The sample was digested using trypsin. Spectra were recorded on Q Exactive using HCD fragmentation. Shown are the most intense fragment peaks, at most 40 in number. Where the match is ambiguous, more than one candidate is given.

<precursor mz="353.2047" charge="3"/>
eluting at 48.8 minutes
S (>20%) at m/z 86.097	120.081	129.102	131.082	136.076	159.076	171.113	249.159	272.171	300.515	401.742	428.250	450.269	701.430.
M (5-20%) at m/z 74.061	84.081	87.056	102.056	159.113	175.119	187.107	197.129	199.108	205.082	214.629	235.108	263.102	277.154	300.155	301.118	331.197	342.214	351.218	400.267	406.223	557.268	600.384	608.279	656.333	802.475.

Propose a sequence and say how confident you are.
* SAPTTSLKPR | 0.99

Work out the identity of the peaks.
175.119 y1; 272.171 y2; 400.267 y3; 600.384 y5; 701.430 y6; 351.218 y6²⁺; 802.475 y7; 401.742 y7²⁺; 450.269 y8²⁺; 300.515 y8³⁺; 159.076 b2; 342.214 y6-H2O²⁺; 131.082 a2; 171.113 int(PT-CO); 199.108 int(PT); 300.155 int(PTT); 74.061 T immonium; 84.081 K-NH3 immonium; 86.097 L/I immonium